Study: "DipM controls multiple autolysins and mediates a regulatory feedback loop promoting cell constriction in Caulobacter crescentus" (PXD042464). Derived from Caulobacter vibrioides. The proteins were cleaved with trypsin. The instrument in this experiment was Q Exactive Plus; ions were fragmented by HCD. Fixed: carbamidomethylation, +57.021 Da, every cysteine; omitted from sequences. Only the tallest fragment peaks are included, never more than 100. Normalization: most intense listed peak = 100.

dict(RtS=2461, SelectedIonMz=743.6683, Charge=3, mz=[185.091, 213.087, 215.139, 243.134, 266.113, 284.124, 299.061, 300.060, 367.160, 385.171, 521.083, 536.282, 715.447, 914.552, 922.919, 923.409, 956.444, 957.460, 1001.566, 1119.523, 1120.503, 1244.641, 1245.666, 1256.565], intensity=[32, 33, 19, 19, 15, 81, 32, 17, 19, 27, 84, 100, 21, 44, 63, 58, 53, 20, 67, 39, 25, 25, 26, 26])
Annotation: 536.282 [y4], 956.444 [y8], 1256.565 [y10], 922.919 [y15²⁺], 213.087 [b2], 284.124 [b3], 385.171 [b4], 266.113 [b3-H2O], 367.160 [b4-H2O], 185.091 [a2]
First choice: DPATPQFTDHYFTGDYPTR - 0.90
Chemical formula: C101H137N25O33
Calculated mass: 2227.9811 Da
Share of listed intensity explained: 47%
Backbone bonds with an ion: 6 of 18